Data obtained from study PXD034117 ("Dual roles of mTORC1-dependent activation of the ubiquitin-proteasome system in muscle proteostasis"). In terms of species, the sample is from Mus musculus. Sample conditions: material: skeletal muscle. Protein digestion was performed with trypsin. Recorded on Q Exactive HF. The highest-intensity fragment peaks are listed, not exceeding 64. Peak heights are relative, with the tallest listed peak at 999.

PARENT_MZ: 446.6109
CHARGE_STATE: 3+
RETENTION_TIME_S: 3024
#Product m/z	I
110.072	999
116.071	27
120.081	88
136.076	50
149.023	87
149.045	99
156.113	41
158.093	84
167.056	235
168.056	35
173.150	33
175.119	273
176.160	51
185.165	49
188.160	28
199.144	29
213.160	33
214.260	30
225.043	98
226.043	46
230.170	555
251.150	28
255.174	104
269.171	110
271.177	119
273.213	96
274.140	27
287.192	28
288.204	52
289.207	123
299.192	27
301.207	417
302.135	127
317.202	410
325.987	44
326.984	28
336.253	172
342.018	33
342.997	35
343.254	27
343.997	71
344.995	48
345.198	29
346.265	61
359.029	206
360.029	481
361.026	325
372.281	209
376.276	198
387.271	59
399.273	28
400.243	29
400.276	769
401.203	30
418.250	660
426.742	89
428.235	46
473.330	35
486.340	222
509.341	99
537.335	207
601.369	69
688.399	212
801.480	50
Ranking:
* (tmt)-AVHLSDVVLR (99%)
Molecular formula: C57[13C]4H105N16[15N]O16
Calculated mass: 1336.8030 Da
Precursor mass error: +5.9 ppm
Share of listed intensity explained: 54%
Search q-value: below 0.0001
Measured neutral mass: 1336.811 Da
Fragment matches:
* 110.072 = H immonium
* 400.276 = b2
* 230.170 = whole tag
* 301.207 = b1
* 175.119 = y1
* 486.340 = y4
* 688.399 = y6
* 372.281 = a2
* 537.335 = b3
* 302.135 = internal SDV
* 271.177 = y2-NH3
* 269.171 = b3++
* 509.341 = a3
* 273.213 = a1
* 426.742 = b6++
* 158.093 = y1-NH3
* 601.369 = y5
* 387.271 = y3
* 288.204 = y2
* 801.480 = y7
* 185.165 = internal VL-CO
* 213.160 = internal VL
* 401.203 = internal SDVV
* 199.144 = internal VV
* 251.150 = internal HL